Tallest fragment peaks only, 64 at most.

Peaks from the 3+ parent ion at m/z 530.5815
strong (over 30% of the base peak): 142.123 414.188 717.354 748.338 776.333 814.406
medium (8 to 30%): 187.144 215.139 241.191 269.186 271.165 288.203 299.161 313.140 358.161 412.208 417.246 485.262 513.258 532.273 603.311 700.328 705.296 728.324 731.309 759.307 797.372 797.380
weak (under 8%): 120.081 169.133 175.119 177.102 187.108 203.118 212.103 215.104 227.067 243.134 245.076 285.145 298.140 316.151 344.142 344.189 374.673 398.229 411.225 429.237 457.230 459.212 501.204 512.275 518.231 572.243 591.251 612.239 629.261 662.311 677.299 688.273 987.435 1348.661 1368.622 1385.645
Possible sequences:
#1 GFDRDNAPNADELR | high
Modifications: none
Calculated monoisotopic mass: 1588.7230 Da
Error: -0.2 ppm
Explained intensity: 46%
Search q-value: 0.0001
Protein: Neural Wiskott-Aldrich syndrome protein-like (LOC113493049, A0A7E5VEB5)
Neutral mass: 1588.723 Da
Residues the ladder does not order: G1-F2, D3-D5
Identified fragments: {"814.41": "y7", "776.33": "b7", "717.35": "y6", "748.34": "a7", "705.30": "b6", "603.31": "y5", "358.16": "int(DEL)", "532.27": "y4", "797.38": "y7-NH3", "759.31": "b7-NH3", "417.25": "y3", "288.20": "y2", "700.33": "y6-NH3", "120.08": "imm(F)", "1385.65": "y12", "177.10": "a2", "677.30": "a6", "175.12": "y1", "1368.62": "y12-NH3", "987.44": "b9", "501.20": "int(DRDN)", "688.27": "b6-NH3", "591.25": "b5"}

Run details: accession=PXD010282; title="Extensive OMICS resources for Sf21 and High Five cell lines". The study covers Spodoptera frugiperda and Trichoplusia ni. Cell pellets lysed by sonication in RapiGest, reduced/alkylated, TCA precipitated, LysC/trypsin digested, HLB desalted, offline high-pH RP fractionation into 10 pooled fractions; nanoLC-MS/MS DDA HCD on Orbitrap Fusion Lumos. Conditions of this sample: strain: High Five; material: cells; extract: tryptic peptides, high pH reversed-phase prefractionated; method: MaxQuant Andromeda peak list, HCD FTMS. Protease for the digest: trypsin. The peak lists were processed by MaxQuant, which moves fragments of known charge to their 1+ m/z.